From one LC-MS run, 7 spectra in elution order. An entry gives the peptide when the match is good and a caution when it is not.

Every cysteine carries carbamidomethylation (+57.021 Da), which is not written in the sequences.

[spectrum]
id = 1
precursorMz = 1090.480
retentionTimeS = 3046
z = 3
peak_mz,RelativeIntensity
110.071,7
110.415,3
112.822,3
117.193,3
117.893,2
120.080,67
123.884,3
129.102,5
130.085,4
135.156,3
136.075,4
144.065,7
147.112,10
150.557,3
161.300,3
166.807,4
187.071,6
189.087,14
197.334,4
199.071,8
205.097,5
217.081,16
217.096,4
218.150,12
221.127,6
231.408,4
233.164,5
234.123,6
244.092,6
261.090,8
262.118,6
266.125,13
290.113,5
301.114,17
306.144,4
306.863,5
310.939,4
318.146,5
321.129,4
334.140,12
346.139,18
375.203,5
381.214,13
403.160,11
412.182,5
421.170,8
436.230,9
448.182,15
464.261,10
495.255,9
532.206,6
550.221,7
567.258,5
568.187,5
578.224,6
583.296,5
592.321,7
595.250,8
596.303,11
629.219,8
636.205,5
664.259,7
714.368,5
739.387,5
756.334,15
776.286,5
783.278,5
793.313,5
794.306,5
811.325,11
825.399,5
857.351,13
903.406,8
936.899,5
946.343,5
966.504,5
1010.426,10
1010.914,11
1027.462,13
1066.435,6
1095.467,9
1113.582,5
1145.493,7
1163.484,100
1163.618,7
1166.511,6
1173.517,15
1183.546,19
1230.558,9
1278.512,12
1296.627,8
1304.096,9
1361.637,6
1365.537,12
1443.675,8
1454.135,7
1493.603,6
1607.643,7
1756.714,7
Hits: {"DTFGENFIGVGIHQFNQSDPM[Dioxidation]FCTNYAK": "90%"}
Formula: C144H205N37O47S2; Matched intensity: 65%; Backbone bonds with an ion: 20 of 27; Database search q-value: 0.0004
Ion assignments:
immonium H: 110.071
immonium F: 120.080
y1-H2O: 129.102
y1-NH3: 130.085
immonium Y: 136.075
y1: 147.112
internal-GE: 187.071
a2: 189.087
b2-H2O: 199.071
internal-FG: 205.097
b2: 217.081
y2: 218.150
internal-NF-CO: 234.123
internal-EN: 244.092
internal-PM[Dioxidation]: 261.090
internal-NF: 262.118
internal-HQ: 266.125
internal-GEN: 301.114
internal-TFG: 306.144
internal-FGE: 334.140
b3-H2O: 346.139
internal-NFI: 375.203
y3: 381.214
b4-H2O: 403.160
b4: 421.170
internal-GIHQ: 436.230
internal-FGEN: 448.182
y4: 495.255
b5-H2O: 532.206
internal-PM[Dioxidation]FC: 568.187
y5: 596.303
b6: 664.259
y6: 756.334
internal-PM[Dioxidation]FCTN: 783.278
b7-H2O: 793.313
b7-NH3: 794.306
b7: 811.325
y7: 903.406
y16(2+): 1010.426
y8: 1066.435
y18(2+): 1095.467
y9: 1163.484
y20(2+): 1173.517
y10: 1278.512
y11: 1365.537
y12: 1493.603
y13: 1607.643

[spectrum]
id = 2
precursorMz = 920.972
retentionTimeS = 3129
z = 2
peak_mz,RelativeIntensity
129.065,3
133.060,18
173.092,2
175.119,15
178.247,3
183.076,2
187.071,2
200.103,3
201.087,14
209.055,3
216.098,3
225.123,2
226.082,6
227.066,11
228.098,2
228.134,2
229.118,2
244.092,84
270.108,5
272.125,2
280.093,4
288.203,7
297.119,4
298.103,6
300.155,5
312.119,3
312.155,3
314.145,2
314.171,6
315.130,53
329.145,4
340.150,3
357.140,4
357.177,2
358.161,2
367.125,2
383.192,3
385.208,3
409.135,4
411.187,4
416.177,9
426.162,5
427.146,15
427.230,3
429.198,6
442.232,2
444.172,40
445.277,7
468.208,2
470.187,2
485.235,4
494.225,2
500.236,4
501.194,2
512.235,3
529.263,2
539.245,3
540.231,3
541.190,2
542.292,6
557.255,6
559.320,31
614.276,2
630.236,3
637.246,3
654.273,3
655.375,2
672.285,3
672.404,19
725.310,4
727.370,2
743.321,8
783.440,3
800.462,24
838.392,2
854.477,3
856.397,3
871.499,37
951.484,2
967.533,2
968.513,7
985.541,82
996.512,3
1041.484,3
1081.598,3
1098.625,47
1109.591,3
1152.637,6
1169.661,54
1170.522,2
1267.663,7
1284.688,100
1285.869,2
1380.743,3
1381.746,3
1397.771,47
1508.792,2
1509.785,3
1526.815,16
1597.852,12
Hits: {"DQAEIDALNAQINE[Methyl]LR[Methyl]": "90%"}
Formula: C77H129N23O29; Matched intensity: 86%; Backbone bonds with an ion: 12 of 15; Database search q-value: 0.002
Ion assignments:
internal-AE-CO: 173.092
internal-AE-H2O: 183.076
internal-DA: 187.071
internal-QA: 200.103
internal-AE: 201.087
a2: 216.098
b2-H2O: 226.082
b2-NH3: 227.066
internal-LN: 228.134
internal-ID: 229.118
b2: 244.092
b3-H2O: 297.119
b3-NH3: 298.103
internal-IDA: 300.155
internal-NAQ: 314.145
internal-AEI: 314.171
b3: 315.130
internal-QAE: 329.145
internal-EID-H2O: 340.150
internal-EID: 358.161
a4: 416.177
b4-H2O: 426.162
b4-NH3: 427.146
internal-LNAQ: 427.230
internal-AEID: 429.198
internal-QAEI: 442.232
b4: 444.172
y3: 445.277
a5: 529.263
b5-H2O: 539.245
b5-NH3: 540.231
y4-NH3: 542.292
b5: 557.255
y4: 559.320
b6-H2O: 654.273
y5-NH3: 655.375
b6: 672.285
y5: 672.404
b7-H2O: 725.310
b7: 743.321
y6-NH3: 783.440
y6: 800.462
b8-H2O: 838.392
y7-NH3: 854.477
b8: 856.397
y7: 871.499
y8-H2O: 967.533
y8-NH3: 968.513
y8: 985.541
b10: 1041.484
y9-NH3: 1081.598
y9: 1098.625
y10-NH3: 1152.637
y10: 1169.661
y11-NH3: 1267.663
y11: 1284.688
y12-NH3: 1380.743
y12-NH3+i: 1381.746
y12: 1397.771
y13-H2O: 1508.792
y13-NH3: 1509.785
y13: 1526.815
y14: 1597.852

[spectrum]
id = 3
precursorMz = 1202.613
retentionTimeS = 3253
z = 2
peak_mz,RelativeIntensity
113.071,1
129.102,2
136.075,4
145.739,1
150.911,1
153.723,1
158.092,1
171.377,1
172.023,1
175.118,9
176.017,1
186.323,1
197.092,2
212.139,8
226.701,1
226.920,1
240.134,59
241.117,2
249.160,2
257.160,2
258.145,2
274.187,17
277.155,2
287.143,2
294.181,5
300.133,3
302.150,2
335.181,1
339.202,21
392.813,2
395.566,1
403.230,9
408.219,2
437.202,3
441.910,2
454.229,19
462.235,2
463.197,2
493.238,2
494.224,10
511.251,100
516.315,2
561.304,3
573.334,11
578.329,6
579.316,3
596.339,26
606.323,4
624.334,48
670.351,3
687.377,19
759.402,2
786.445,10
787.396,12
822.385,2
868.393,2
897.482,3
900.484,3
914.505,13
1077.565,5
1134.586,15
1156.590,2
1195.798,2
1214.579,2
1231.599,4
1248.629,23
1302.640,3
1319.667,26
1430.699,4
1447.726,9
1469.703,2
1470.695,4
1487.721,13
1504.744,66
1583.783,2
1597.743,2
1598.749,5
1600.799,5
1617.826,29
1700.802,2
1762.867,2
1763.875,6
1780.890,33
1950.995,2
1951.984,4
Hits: {"[Delta:H(2)C(2)]-VNVDGIYLGQANGYQVNGLEVR": "90%"}
Matched intensity: 89%; Backbone bonds with an ion: 20 of 21; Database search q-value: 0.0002
Ion assignments:
immonium Y: 136.075
y1-NH3: 158.092
y1: 175.118
a2: 212.139
b2: 240.134
internal-IY-CO: 249.160
y2-NH3: 257.160
y2: 274.187
internal-IY: 277.155
b3: 339.202
y3: 403.230
b4-NH3: 437.202
b4: 454.229
internal-YLGQ: 462.235
b5-H2O: 493.238
b5-NH3: 494.224
b5: 511.251
y4: 516.315
y5: 573.334
a6: 596.339
b6-H2O: 606.323
b6: 624.334
y6-NH3: 670.351
y6: 687.377
a7: 759.402
y7: 786.445
b7: 787.396
y8-NH3: 897.482
b8: 900.484
y8: 914.505
y9: 1077.565
y10: 1134.586
b11: 1156.590
y11-NH3: 1231.599
y11: 1248.629
y12-NH3: 1302.640
y12: 1319.667
y13-NH3: 1430.699
y13: 1447.726
y14-NH3: 1487.721
y14: 1504.744
y15: 1617.826
y16-NH3: 1763.875
y16: 1780.890
y18: 1950.995
y18+i: 1951.984

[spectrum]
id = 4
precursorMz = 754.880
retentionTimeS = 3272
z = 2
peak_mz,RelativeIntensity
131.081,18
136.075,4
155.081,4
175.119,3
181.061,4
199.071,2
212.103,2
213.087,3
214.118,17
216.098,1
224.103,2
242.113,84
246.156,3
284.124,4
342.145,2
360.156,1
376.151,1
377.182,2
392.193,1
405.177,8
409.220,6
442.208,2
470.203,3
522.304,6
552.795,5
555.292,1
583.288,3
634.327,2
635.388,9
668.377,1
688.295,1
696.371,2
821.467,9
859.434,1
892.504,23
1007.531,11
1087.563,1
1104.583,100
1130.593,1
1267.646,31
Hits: {"[Delta:H(2)C(2)]-SQYPDAWLLYAR": "80%"}
Ion assignments:
immonium Y: 136.075
y1: 175.119
internal-PD: 213.087
a2: 214.118
b2-H2O: 224.103
b2: 242.113
y2: 246.156
internal-PDA: 284.124
internal-YPD: 376.151
a3: 377.182
y3-NH3: 392.193
b3: 405.177
y3: 409.220
internal-PDAW: 470.203
y4: 522.304
y9(2+): 552.795
internal-PDAWL: 583.288
y10(2+): 634.327
y5: 635.388
b6: 688.295
internal-PDAWLL: 696.371
y6: 821.467
y7: 892.504
y8: 1007.531
y9-NH3: 1087.563
y9: 1104.583
y10: 1267.646

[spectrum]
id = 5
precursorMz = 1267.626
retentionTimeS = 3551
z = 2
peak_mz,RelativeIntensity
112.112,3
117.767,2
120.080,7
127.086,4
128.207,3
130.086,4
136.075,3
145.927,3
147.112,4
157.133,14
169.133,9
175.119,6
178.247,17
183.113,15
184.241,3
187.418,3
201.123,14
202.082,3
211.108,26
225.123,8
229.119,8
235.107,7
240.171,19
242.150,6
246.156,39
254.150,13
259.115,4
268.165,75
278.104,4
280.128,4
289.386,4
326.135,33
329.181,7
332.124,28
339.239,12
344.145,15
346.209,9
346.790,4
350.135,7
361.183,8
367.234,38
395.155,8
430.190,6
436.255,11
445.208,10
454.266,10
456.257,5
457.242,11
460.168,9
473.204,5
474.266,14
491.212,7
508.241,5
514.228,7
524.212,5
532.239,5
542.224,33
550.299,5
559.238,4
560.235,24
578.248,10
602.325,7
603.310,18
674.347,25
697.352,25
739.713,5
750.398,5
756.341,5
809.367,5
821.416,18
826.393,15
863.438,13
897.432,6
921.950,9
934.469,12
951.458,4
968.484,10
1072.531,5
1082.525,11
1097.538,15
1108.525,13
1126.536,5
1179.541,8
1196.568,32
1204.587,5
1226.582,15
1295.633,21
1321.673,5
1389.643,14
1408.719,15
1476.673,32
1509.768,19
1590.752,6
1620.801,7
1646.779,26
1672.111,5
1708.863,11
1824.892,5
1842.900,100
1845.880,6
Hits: {"[Delta:H(2)C(2)]-LQVSNEEAQTLVNNFFAEQQAK": "90%"}
Matched intensity: 51%; Backbone bonds with an ion: 18 of 21; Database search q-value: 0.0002
Ion assignments:
a1: 112.112
immonium F: 120.080
y1-NH3: 130.086
y1: 147.112
y2-NH3: 201.123
internal-SN: 202.082
a2: 240.171
b2: 268.165
y3-NH3: 329.181
a3: 339.239
y3: 346.209
b3: 367.234
internal-VSNE: 430.190
b4-H2O: 436.255
b4: 454.266
y4-H2O: 456.257
y4-NH3: 457.242
internal-SNEE: 460.168
y4: 474.266
b5-H2O: 550.299
y5: 603.310
y6: 674.347
b6: 697.352
b7-NH3: 809.367
y7: 821.416
b7: 826.393
b8: 897.432
y8-NH3: 951.458
y8: 968.484
y9: 1082.525
b10-H2O: 1108.525
b10: 1126.536
y10-NH3: 1179.541
y10: 1196.568
y11: 1295.633
b12-NH3: 1321.673
y12: 1408.719
y13: 1509.768
y14-NH3: 1620.801
y15: 1708.863
b16-H2O: 1842.900

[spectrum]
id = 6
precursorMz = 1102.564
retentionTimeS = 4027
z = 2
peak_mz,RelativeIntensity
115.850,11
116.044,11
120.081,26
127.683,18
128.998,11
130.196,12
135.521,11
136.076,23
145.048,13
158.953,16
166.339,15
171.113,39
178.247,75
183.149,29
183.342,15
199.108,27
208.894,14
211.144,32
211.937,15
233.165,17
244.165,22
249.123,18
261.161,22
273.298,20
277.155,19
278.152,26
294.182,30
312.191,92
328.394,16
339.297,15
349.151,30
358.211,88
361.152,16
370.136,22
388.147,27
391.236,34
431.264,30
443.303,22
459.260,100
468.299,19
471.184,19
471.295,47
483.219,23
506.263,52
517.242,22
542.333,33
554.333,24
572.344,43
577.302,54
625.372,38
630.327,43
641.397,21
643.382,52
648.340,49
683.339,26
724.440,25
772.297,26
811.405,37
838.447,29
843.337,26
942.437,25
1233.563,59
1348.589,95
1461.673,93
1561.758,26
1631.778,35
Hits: {"TPLFLAVLN[Deamidated]GSFMYAADLMK selected as M+1": "90%"}
Formula: C103H159N21O28S2; Matched intensity: 68%; Backbone bonds with an ion: 15 of 19
Ion assignments:
immonium F: 120.081
immonium Y: 136.076
a2: 171.113
internal-PL-CO: 183.149
b2: 199.108
internal-PL: 211.144
internal-LF-CO: 233.165
internal-LF: 261.161
y2: 278.152
b3-H2O: 294.182
b3: 312.191
internal-PLF: 358.211
y3: 391.236
a4: 431.264
b4: 459.260
internal-PLFL: 471.295
y4: 506.263
internal-PLFLA: 542.333
b5-H2O: 554.333
b5: 572.344
y5: 577.302
b6-H2O: 625.372
y6-H2O: 630.327
internal-PLFLAV: 641.397
b6: 643.382
y6: 648.340
b7-H2O: 724.440
y7: 811.405
y8: 942.437
y11: 1233.563
y12: 1348.589
y13: 1461.673
y15: 1631.778

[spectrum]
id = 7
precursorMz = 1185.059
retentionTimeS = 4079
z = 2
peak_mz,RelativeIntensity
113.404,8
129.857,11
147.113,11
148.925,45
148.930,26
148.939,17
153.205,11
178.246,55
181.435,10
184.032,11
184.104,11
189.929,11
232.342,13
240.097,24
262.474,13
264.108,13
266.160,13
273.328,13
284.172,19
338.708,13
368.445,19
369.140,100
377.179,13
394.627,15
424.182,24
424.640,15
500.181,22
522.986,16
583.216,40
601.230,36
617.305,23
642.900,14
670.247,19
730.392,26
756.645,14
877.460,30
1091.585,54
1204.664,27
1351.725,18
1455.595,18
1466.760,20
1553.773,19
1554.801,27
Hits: {"[Glu->pyro-Glu]-EQEMTSQSDFITLFIDAFHK": "75%"}
Ion assignments:
y1: 147.113
b2: 240.097
y2-H2O: 266.160
y2: 284.172
b3: 369.140
b4: 500.181
b5-H2O: 583.216
b5: 601.230
y5: 617.305
b6-H2O: 670.247
y6: 730.392
y7: 877.460
y9: 1091.585
y10: 1204.664
y11: 1351.725
y12: 1466.760
y13: 1553.773

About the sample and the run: Source species: Prevotella intermedia ATCC 25611 = DSM 20706. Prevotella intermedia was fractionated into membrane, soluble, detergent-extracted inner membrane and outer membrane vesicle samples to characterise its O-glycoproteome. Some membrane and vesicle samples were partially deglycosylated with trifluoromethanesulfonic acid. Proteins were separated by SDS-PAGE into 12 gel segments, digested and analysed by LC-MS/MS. Digest: trypsin. The spectra were recorded on Orbitrap Fusion Lumos.